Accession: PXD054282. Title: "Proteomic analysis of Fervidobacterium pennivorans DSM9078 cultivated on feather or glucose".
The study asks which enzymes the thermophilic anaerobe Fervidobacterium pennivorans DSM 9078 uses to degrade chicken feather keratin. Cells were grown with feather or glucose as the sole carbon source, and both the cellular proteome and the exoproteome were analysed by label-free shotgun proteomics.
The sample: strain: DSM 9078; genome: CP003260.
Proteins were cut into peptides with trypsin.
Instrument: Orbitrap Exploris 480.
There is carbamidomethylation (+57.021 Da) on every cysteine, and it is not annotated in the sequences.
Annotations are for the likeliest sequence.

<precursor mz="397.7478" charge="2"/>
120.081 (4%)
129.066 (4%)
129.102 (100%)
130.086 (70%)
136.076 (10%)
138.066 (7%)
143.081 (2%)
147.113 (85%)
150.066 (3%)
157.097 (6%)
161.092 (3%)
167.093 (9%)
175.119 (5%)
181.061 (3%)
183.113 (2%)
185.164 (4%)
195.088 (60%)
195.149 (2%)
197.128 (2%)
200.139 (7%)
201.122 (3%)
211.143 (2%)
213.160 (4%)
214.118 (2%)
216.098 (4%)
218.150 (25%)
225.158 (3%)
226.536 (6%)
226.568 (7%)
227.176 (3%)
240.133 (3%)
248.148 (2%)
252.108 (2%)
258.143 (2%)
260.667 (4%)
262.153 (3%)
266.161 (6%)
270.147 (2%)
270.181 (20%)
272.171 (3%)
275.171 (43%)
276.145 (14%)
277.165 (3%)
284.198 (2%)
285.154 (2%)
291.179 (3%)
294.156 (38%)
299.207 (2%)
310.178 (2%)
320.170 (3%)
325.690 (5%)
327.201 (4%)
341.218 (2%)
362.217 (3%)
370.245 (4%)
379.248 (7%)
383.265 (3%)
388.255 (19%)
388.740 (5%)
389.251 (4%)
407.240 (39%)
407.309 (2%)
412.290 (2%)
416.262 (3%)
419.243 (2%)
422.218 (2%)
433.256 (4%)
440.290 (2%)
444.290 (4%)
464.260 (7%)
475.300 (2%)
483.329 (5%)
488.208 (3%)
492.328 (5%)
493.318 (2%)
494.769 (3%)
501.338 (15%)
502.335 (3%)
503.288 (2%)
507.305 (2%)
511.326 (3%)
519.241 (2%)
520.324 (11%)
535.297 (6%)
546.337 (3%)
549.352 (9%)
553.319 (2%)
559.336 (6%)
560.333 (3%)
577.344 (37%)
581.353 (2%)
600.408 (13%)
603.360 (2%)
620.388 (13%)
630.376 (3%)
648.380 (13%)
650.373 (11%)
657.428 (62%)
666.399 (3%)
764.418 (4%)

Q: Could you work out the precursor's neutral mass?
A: Multiplying (m/z − 1.00728) by 2 gives a neutral mass of 793.481 Da.

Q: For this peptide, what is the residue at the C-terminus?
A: K (lysine).

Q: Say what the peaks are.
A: 147.11 is y1, 218.15 is y2, 275.17 is y3, 388.26 is y4, 501.34 is y5, 600.41 is y6, 657.43 is y7, 195.09 is b2, 294.16 is b3, 407.24 is b4, 520.32 is b5, 260.67 is b5^2, 577.34 is b6, 648.38 is b7, 129.10 is y1-H2O, 130.09 is y1-NH3, 200.14 is y2-H2O, 201.12 is y2-NH3, 258.14 is y3-NH3, 370.25 is y4-H2O, 276.15 is b3-H2O, 559.34 is b6-H2O, 630.38 is b7-H2O, 167.09 is a2, 266.16 is a3, 379.25 is a4, 492.33 is a5, 549.35 is a6, 620.39 is a7, 388.74 is precursor-H2O^2, 129.07 is int GA, 157.10 is int GV, 185.16 is int VL-CO, 213.16 is int VL, 227.18 is int LL, 270.18 is int GVL, 284.20 is int LLG, 383.27 is int GVLL

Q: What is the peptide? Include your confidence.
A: HGVLLGAK, 99%

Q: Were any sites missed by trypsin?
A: No.

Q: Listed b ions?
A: b2, b3, b4, b5, b6 and b7.